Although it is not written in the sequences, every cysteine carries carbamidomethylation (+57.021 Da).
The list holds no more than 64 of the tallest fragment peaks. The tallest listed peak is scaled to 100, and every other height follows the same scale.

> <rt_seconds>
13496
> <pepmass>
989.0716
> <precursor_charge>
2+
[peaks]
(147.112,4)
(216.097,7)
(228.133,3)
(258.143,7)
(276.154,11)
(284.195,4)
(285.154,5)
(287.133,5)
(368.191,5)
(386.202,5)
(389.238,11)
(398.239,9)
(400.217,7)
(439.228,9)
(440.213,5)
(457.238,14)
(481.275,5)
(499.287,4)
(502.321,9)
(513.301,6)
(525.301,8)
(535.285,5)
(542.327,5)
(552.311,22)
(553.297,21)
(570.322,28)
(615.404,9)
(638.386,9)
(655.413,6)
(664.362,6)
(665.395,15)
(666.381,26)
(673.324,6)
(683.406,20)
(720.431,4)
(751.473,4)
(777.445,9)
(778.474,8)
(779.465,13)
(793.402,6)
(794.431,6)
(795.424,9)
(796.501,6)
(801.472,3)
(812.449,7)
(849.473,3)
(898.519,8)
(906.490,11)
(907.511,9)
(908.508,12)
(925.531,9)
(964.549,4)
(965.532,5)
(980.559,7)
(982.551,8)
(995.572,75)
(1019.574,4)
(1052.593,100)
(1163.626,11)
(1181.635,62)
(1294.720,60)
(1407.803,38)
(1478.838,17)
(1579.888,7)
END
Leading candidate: IGLNTALLEGPPGELLIEK
Confidence: fairly confident, 90%
Mods: none
Formula: C90H153N21O28
Calculated monoisotopic mass: 1976.1194 Da
Mass error: +4.7 ppm
Bonds covered: 15 of 18
Precursor neutral mass: 1976.129 Da
Stretches of unproven order: I1-L3, G13-E14
Peak annotations:
y_1	147.112
int(NT)	216.097
int(LN)	228.133
y_2-18	258.143
y_2	276.154
b_3	284.195
int(GLN)	285.154
int(NTA)	287.133
int(GLNT)	386.202
y_3	389.238
b_4	398.239
int(LNTA)	400.217
b_5-18	481.275
b_5	499.287
y_4	502.321
a_6	542.327
b_6-18	552.311
b_6-17	553.297
b_6	570.322
y_5	615.404
a_7	655.413
b_7-18	665.395
b_7-17	666.381
b_7	683.406
b_8-18	778.474
b_8-17	779.465
y_7	801.472
y_8	898.519
b_9-17	908.508
b_9	925.531
b_10-18	964.549
b_10-17	965.532
b_10	982.551
y_9	995.572
y_10	1052.593
y_11-18	1163.626
y_11	1181.635
y_12	1294.720
y_13	1407.803
y_14	1478.838
y_15	1579.888

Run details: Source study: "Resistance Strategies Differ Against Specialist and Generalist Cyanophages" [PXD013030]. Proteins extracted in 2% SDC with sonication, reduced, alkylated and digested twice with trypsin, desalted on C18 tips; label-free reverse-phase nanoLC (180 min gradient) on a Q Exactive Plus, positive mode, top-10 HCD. Sample details: organism: Synechococcus; treatment: cyanophage infection. Protein cleavage by trypsin. Ions fragmented via HCD.